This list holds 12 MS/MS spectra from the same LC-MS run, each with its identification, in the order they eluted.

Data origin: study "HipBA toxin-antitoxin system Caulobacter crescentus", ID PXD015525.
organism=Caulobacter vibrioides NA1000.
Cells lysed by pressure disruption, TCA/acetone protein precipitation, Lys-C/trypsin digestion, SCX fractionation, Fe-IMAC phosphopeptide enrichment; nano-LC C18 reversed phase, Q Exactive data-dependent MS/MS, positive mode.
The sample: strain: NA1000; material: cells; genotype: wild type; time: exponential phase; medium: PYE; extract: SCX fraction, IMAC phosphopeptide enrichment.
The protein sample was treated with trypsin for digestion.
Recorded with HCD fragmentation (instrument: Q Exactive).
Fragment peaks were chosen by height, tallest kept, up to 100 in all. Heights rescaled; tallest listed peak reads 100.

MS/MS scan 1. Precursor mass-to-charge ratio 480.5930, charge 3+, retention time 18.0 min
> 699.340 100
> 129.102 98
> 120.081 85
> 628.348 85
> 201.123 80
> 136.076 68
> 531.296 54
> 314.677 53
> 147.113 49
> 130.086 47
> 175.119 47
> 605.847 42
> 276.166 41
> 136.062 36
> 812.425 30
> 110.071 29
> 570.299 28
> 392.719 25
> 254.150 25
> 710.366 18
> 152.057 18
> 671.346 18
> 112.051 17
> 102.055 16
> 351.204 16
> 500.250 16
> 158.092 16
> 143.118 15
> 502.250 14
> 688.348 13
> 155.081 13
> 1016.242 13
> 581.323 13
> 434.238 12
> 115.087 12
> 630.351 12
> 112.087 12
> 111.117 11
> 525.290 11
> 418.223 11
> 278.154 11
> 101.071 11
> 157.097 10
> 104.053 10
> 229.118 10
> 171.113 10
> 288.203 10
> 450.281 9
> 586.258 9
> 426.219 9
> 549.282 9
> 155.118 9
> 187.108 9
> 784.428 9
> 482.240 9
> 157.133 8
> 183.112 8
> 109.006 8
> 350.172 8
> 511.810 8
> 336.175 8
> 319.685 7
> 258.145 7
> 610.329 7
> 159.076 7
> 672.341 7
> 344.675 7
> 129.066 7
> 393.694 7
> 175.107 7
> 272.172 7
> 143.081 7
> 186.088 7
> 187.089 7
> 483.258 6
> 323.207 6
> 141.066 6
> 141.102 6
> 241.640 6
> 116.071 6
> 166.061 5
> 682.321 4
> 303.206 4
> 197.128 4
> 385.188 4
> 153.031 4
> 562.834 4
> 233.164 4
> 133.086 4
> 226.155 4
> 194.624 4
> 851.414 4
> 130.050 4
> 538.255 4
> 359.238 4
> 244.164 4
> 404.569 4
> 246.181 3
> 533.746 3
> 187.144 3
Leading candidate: LQRGDELPPGVMK (almost certain, 99%)
Peak identities:
* 101.071 = immonium Q
* 102.055 = immonium E
* 104.053 = immonium M
* 112.087 = immonium R-17
* 129.102 = y1-18
* 130.086 = y1-17
* 147.113 = y1
* 254.150 = int PGV
* 278.154 = y2
* 314.677 = y6^2
* 350.172 = b6^2
* 351.204 = int PPGV
* 385.188 = int PGVM
* 434.238 = y4
* 482.240 = int PPGVM
* 531.296 = y5
* 570.299 = b5
* 628.348 = y6
* 671.346 = a6
* 682.321 = b6-17
* 699.340 = b6
* 784.428 = a7
* 812.425 = b7

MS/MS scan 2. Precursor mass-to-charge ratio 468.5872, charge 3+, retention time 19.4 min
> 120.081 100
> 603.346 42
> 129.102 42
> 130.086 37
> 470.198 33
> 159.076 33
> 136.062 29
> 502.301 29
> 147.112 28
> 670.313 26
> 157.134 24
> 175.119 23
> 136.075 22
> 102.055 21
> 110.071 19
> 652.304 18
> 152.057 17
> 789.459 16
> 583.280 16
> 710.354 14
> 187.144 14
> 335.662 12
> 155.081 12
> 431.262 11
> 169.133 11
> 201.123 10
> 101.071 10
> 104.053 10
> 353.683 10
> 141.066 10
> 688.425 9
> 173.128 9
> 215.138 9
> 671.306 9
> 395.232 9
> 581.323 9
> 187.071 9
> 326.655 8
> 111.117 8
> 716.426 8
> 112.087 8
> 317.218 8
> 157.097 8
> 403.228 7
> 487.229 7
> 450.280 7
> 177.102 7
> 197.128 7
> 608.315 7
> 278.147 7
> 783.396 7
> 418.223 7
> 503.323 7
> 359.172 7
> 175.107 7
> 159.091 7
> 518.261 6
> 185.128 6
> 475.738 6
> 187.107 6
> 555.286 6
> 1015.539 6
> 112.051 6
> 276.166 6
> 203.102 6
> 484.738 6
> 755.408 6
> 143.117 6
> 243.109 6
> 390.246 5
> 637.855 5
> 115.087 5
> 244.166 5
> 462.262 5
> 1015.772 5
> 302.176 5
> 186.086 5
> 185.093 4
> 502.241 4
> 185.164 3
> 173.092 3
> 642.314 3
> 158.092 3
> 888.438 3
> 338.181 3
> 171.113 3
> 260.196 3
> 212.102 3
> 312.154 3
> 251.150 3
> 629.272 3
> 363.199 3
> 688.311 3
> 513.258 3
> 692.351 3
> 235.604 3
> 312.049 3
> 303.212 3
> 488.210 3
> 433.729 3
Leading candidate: ESDRISLTANGLK (almost certain, 99%)
Peak identities:
* 102.055 = a1
* 112.087 = immonium R-17
* 129.102 = y1-18
* 130.086 = y1-17
* 147.112 = y1
* 235.604 = b4-18^2
* 243.109 = int ANG
* 260.196 = y2
* 302.176 = y6^2
* 317.218 = y3
* 335.662 = b6-18^2
* 431.262 = y4
* 470.198 = b4-18
* 488.210 = b4
* 502.301 = y5
* 583.280 = b5-18
* 603.346 = y6
* 637.855 = y12^2
* 670.313 = b6-18
* 671.306 = b6-17
* 716.426 = y7
* 783.396 = b7-18

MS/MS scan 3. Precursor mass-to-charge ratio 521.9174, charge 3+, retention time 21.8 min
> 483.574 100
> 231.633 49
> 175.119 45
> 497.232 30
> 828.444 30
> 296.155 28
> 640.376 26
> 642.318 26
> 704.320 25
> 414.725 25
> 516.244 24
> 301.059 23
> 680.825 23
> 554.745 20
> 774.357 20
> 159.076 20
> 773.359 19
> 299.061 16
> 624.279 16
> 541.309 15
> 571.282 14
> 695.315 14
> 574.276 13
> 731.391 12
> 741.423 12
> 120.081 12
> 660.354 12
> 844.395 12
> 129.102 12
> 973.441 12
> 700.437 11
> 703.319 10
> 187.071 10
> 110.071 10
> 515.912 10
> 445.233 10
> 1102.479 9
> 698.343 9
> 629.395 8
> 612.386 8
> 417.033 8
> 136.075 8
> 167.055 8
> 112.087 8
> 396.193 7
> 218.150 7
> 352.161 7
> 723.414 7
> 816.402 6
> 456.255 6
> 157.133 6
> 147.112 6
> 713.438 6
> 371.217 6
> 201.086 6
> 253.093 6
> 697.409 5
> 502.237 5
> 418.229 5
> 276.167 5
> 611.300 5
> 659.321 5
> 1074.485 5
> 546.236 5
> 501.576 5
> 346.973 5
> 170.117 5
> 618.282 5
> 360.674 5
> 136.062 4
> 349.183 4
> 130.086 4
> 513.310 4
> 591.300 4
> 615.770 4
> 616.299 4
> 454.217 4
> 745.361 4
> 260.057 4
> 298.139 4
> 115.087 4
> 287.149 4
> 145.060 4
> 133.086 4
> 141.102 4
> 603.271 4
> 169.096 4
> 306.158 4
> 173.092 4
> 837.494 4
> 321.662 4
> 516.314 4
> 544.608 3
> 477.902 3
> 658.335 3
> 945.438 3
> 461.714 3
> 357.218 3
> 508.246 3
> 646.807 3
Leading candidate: DALRDAMAEEMRR (almost certain, 99%)
Peak identities:
* 112.087 = immonium R-17
* 159.076 = a2
* 173.092 = int AE-28
* 175.119 = y1
* 187.071 = b2
* 201.086 = int AE
* 231.633 = y3^2
* 287.149 = y4-18^2
* 296.155 = y4^2
* 321.662 = b6^2
* 352.161 = y5-17^2
* 360.674 = y5^2
* 396.193 = y6^2
* 445.233 = y3-17
* 456.255 = b4
* 461.714 = y7^2
* 483.574 = y12^3
* 497.232 = y8^2
* 515.912 = precursor-18^3
* 516.244 = precursor-17^3
* 546.236 = y9-17^2
* 554.745 = y9^2
* 571.282 = b5
* 574.276 = y4-17
* 591.300 = y4
* 624.279 = y10-17^2
* 642.318 = b6
* 680.825 = y11-17^2
* 695.315 = b12^2
* 703.319 = y5-17
* 745.361 = a7
* 773.359 = b7
* 774.357 = y6-17
* 816.402 = a8
* 844.395 = b8
* 945.438 = a9
* 973.441 = b9
* 1074.485 = a10
* 1102.479 = b10

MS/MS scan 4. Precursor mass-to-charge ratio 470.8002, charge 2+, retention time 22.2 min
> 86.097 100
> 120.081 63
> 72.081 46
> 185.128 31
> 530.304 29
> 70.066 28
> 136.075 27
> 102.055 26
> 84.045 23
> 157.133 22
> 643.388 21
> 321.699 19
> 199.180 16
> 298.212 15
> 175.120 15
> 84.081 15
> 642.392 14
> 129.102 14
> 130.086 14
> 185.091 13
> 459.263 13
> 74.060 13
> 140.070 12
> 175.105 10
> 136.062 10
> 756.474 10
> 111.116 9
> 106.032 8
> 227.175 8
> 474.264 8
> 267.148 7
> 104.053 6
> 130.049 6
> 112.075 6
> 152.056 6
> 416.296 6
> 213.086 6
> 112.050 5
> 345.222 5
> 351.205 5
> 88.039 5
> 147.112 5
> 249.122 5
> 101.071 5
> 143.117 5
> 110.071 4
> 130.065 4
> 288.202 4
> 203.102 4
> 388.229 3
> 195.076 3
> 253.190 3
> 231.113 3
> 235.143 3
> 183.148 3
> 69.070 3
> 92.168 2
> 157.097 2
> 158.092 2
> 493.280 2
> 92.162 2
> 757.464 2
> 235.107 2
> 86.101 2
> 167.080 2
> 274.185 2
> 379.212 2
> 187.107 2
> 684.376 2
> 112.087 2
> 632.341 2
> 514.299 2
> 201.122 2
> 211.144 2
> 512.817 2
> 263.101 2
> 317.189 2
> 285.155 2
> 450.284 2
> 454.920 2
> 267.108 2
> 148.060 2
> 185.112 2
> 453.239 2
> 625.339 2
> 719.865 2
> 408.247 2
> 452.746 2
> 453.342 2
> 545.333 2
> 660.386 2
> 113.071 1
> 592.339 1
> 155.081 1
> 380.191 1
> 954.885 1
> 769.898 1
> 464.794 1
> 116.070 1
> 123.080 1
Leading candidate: ALLIAAAAAR (almost certain, 99%)
Peak identities:
* 86.097 = immonium L/I
* 112.087 = immonium R-17
* 157.133 = a2
* 158.092 = y1-17
* 175.120 = y1
* 185.128 = b2
* 285.155 = int AAAA
* 298.212 = b3
* 317.189 = y3
* 388.229 = y4
* 459.263 = y5
* 530.304 = y6
* 643.388 = y7
* 756.474 = y8

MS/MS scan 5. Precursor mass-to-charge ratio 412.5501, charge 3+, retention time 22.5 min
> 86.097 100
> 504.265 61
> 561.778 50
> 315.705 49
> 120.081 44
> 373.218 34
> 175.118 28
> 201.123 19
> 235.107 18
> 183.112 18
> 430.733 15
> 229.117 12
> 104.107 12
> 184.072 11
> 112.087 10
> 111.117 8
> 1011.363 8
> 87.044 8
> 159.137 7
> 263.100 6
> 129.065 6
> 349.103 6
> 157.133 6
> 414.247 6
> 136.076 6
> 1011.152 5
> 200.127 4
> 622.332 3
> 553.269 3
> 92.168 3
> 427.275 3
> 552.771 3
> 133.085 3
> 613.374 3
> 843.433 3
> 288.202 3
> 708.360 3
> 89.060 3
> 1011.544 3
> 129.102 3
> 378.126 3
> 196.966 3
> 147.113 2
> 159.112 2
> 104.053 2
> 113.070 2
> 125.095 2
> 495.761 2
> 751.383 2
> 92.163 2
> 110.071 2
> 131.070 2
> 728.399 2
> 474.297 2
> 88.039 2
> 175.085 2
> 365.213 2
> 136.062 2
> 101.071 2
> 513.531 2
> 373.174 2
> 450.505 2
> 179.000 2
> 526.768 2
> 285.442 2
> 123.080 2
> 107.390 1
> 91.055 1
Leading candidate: LDFDDSVLRR (almost certain, 99%)
Peak identities:
* 86.097 = immonium L/I
* 88.039 = immonium D
* 112.087 = immonium R-17
* 120.081 = immonium F
* 175.118 = y1
* 201.123 = a2
* 229.117 = b2
* 235.107 = int DF-28
* 263.100 = int DF
* 315.705 = y5^2
* 373.218 = y6^2
* 378.126 = int DFD
* 427.275 = y3-17
* 430.733 = y7^2
* 504.265 = y8^2
* 552.771 = y9-18^2
* 553.269 = y9-17^2
* 561.778 = y9^2
* 613.374 = y5-17
* 728.399 = y6-17
* 843.433 = y7-17

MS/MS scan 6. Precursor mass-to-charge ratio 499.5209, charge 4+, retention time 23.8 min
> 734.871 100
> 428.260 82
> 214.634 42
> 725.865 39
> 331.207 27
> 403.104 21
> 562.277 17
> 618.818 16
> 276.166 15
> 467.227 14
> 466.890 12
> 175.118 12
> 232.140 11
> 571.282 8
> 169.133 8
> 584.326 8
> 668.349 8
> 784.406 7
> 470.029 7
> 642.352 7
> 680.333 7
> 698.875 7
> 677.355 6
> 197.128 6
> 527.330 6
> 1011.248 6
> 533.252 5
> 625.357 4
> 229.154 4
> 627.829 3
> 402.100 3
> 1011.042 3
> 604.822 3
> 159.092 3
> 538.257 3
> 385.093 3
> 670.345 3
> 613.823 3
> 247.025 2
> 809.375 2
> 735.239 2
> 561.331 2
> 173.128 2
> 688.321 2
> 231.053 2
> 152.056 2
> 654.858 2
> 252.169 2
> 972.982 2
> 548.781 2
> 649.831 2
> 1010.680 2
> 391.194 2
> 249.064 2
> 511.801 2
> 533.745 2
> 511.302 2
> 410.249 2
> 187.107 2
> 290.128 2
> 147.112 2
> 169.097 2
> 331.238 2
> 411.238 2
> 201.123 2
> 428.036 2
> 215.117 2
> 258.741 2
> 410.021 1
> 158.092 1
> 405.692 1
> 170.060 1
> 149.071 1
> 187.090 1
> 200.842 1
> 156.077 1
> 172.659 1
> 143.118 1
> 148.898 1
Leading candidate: EGDEVRRLGEIVDVPVGR (highly likely, 90%)
Peak identities:
* 158.092 = y1-17
* 169.133 = int VP-28
* 175.118 = y1
* 197.128 = int VP
* 214.634 = y4^2
* 232.140 = y2
* 331.207 = y3
* 410.249 = y4-18
* 411.238 = y4-17
* 428.260 = y4
* 527.330 = y5
* 562.277 = b10-18^2
* 571.282 = b10^2
* 618.818 = b11-18^2
* 627.829 = b11^2
* 642.352 = y6
* 668.349 = b12-18^2
* 677.355 = b12^2
* 725.865 = b13-18^2
* 734.871 = b13^2
* 784.406 = b14^2

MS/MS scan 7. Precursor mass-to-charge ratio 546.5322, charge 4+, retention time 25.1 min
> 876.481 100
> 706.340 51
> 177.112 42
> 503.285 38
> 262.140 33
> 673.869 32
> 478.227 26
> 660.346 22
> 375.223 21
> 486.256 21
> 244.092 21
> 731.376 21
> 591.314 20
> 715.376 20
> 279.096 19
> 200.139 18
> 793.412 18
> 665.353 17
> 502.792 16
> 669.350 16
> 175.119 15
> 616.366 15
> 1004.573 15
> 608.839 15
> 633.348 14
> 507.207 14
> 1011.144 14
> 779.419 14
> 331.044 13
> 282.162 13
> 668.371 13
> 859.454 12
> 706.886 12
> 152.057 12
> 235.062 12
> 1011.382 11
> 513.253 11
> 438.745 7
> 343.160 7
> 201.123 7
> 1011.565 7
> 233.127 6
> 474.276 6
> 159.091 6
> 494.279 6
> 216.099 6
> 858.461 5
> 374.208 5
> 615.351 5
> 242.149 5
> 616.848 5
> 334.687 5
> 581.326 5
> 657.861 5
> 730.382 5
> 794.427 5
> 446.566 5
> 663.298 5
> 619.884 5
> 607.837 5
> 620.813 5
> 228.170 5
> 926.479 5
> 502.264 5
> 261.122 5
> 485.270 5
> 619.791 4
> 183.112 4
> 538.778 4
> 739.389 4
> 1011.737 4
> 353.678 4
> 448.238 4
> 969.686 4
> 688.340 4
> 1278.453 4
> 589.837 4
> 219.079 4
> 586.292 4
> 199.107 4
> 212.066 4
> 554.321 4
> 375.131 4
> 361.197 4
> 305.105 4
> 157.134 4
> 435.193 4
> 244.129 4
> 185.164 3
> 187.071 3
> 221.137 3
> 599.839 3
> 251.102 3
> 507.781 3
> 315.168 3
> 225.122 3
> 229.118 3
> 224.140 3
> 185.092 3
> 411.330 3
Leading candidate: AKYDLDMNEVKPYLQLDK (almost certain, 99%)
Peak identities:
* 183.112 = b2-17
* 200.139 = b2
* 201.123 = int DL-28
* 216.099 = int NE-28
* 228.170 = int VK
* 229.118 = int DL
* 233.127 = int PY-28
* 242.149 = int LQ
* 244.092 = int NE
* 244.129 = y2-18
* 251.102 = int YD-28
* 261.122 = int PY
* 262.140 = y2
* 279.096 = int YD
* 343.160 = int NEV
* 353.678 = b6^2
* 374.208 = int PYL
* 375.131 = int MNE
* 375.223 = y3
* 438.745 = y7^2
* 478.227 = b4
* 485.270 = y4-18
* 486.256 = y4-17
* 494.279 = y8-17^2
* 502.264 = int PYLQ
* 502.792 = y8^2
* 503.285 = y4
* 507.207 = int YDLD
* 591.314 = b5
* 607.837 = y10-18^2
* 615.351 = int PYLQL
* 616.366 = y5
* 616.848 = y10^2
* 665.353 = y11-17^2
* 673.869 = y11^2
* 706.340 = b6
* 730.382 = y12-18^2
* 739.389 = y12^2
* 859.454 = y7-17
* 876.481 = y7
* 1004.573 = y8

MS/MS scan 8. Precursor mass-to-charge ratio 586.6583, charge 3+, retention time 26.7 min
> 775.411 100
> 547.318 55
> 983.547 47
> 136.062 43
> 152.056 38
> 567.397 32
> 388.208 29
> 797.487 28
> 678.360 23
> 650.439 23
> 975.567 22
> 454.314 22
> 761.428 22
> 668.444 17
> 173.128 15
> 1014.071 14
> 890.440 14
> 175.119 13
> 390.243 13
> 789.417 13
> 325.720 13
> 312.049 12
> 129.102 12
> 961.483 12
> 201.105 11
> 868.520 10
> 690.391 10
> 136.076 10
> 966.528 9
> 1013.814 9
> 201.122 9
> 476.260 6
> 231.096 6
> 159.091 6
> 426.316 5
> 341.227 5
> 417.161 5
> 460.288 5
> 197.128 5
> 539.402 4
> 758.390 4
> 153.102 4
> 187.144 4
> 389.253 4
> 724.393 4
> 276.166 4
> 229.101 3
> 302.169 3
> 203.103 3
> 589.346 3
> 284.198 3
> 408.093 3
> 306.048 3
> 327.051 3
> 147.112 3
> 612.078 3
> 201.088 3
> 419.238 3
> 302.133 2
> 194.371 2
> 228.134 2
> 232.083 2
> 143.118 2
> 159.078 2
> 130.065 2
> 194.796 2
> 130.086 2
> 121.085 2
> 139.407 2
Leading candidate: RALILTEADPMSALTR (almost certain, 99%)
Peak identities:
* 159.078 = int SA
* 175.119 = y1
* 201.088 = int EA
* 201.105 = int PM-28
* 203.103 = int TE-28
* 229.101 = int PM
* 231.096 = int TE
* 276.166 = y2
* 284.198 = b5^2
* 302.133 = int TEA
* 325.720 = b6-18^2
* 341.227 = b3
* 388.208 = y7^2
* 389.253 = y3
* 390.243 = b7-18^2
* 417.161 = int TEAD
* 426.316 = a4
* 454.314 = b4
* 460.288 = y4
* 539.402 = a5
* 547.318 = y5
* 567.397 = b5
* 650.439 = b6-18
* 668.444 = b6
* 678.360 = y6
* 758.390 = y7-17
* 775.411 = y7
* 797.487 = b7
* 868.520 = b8
* 890.440 = y8
* 961.483 = y9
* 966.528 = b9-17
* 983.547 = b9

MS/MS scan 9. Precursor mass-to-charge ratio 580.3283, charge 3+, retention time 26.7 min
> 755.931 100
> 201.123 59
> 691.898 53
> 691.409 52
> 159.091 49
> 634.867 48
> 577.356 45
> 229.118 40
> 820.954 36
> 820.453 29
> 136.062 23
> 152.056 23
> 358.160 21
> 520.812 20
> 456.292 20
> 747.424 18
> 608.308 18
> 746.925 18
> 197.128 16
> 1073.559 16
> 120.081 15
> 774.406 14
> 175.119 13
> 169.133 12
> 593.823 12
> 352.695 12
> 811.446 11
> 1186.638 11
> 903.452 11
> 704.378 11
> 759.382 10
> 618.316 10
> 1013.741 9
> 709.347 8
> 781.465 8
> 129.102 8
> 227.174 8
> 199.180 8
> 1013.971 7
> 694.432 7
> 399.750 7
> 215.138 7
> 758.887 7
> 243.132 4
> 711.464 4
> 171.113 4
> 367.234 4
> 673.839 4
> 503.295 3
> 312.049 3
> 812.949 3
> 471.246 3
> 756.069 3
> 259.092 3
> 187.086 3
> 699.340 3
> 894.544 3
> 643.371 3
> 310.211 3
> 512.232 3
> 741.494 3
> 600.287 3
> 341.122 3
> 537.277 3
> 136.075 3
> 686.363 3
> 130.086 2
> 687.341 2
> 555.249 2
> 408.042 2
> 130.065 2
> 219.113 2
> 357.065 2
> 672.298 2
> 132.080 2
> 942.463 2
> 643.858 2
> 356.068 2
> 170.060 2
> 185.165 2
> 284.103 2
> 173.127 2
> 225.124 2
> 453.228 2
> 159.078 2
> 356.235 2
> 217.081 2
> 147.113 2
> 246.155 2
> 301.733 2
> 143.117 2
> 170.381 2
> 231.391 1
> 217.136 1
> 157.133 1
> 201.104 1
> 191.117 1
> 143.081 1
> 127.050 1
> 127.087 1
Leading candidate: VEELDLELSPVLARR (almost certain, 99%)
Peak identities:
* 169.133 = int PV-28
* 175.119 = y1
* 197.128 = int PV
* 201.123 = a2
* 215.138 = int EL-28
* 225.124 = int EL-18
* 229.118 = b2
* 243.132 = int EL
* 259.092 = int EE
* 310.211 = int PVL
* 356.235 = y6^2
* 358.160 = b3
* 399.750 = y7^2
* 453.228 = b4-18
* 456.292 = y8^2
* 471.246 = b4
* 520.812 = y9^2
* 577.356 = y10^2
* 634.867 = y11^2
* 691.409 = y12^2
* 694.432 = y6-17
* 711.464 = y6
* 746.925 = y13-18^2
* 747.424 = y13-17^2
* 755.931 = y13^2
* 781.465 = y7-17
* 811.446 = y14-18^2
* 820.453 = y14^2
* 820.954 = y14^2 13C
* 894.544 = y8-17
Likely interfering peptide: GDWPVIGLEGVDEARK, charge 3, m/z 580.97; its peaks: y1 147.113, y4 503.295, y5 618.316, y7 774.406, y8 903.452, y10 1073.559, y11 1186.638

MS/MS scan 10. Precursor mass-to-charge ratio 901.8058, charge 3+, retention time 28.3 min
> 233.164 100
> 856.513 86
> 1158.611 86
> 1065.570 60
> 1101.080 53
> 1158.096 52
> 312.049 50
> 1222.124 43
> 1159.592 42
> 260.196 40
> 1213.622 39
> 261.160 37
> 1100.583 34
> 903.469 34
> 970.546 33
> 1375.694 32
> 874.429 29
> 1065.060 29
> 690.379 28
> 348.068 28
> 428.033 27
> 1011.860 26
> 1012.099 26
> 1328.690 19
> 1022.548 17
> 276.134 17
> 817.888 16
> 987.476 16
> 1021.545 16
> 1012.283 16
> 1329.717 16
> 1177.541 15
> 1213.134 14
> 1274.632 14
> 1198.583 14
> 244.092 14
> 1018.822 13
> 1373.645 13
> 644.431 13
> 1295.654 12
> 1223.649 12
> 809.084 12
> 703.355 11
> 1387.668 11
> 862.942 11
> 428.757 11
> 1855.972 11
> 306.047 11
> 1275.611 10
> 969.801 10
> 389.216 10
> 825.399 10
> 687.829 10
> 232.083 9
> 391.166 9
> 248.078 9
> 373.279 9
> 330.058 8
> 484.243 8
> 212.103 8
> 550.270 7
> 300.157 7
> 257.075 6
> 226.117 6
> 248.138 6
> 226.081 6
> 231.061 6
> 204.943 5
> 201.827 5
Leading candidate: IFQDASDTLRVEPNFNPDTVAILK (almost certain, 99%)
Peak identities:
* 212.103 = int PN
* 233.164 = a2
* 244.092 = int QD
* 248.138 = int FQ-28
* 260.196 = y2
* 261.160 = b2
* 276.134 = int FQ
* 373.279 = y3
* 389.216 = b3
* 428.757 = y8^2
* 644.431 = y6
* 856.513 = y8
* 970.546 = y9
* 1021.545 = y18^2
* 1065.060 = y19^2
* 1065.570 = y19^2 13C
* 1100.583 = y20^2
* 1101.080 = y20^2 13C
* 1158.096 = y21^2
* 1213.134 = y22-18^2
* 1222.124 = y22^2
* 1295.654 = y23^2
* 1375.694 = b12

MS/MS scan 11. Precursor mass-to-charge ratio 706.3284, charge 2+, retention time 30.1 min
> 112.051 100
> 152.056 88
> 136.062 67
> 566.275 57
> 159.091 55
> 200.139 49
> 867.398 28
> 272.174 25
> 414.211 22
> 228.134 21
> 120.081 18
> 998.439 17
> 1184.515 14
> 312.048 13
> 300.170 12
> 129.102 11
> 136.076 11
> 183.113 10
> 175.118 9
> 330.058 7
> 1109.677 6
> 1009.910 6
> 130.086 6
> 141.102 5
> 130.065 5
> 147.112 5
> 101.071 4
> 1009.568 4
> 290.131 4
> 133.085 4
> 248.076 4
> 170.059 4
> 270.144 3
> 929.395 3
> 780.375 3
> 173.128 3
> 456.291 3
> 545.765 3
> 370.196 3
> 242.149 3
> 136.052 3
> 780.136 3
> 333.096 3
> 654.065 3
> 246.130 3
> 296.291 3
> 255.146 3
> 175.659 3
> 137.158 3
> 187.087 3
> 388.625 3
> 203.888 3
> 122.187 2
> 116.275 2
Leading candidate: NLWMSVDPYMR (almost certain, 99%)
Peak identities:
* 136.076 = immonium Y
* 159.091 = immonium W
* 175.118 = y1
* 200.139 = a2
* 228.134 = b2
* 414.211 = b3
* 566.275 = y4
* 780.375 = y6
* 867.398 = y7
* 998.439 = y8
* 1184.515 = y9

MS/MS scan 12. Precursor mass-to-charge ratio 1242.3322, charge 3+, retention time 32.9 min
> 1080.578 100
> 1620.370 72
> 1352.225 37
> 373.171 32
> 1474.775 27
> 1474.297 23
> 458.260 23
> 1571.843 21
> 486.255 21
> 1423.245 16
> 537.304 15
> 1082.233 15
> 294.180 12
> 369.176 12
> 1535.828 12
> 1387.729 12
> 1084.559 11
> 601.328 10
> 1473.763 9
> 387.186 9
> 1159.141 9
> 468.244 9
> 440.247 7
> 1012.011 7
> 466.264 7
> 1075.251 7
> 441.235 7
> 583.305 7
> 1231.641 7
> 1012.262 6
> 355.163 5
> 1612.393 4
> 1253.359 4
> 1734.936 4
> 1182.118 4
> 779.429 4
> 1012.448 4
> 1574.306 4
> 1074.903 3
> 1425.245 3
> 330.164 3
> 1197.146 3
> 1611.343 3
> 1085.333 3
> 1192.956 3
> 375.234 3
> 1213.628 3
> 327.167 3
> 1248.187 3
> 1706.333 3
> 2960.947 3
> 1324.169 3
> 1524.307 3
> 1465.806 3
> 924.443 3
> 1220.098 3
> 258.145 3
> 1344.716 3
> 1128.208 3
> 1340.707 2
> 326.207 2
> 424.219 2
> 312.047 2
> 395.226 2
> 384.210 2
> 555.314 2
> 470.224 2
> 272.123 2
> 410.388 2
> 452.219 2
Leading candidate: TGVDLPPVTAAPSSDLNGLLRDAPIGLPGLSEPETVR (highly likely, 90%)
Peak identities:
* 258.145 = b3
* 272.123 = int GVD
* 294.180 = int PPV
* 327.167 = int AAPS
* 330.164 = int LSE
* 355.163 = b4-18
* 373.171 = b4
* 375.234 = y3
* 387.186 = int GLSE
* 395.226 = int PPVT
* 440.247 = int PVTAA
* 458.260 = a5
* 466.264 = int PPVTA
* 468.244 = b5-18
* 486.255 = b5
* 537.304 = int PPVTAA
* 555.314 = a6
* 583.305 = b6
* 601.328 = y5
* 779.429 = b8
* 1084.559 = y10
* 1159.141 = y22^2
* 1352.225 = y26^2
* 1387.729 = y27^2
* 1423.245 = y28^2
* 1473.763 = y29^2
* 1535.828 = y15
* 1571.843 = y31^2
* 1611.343 = b33^2
* 1620.370 = y32^2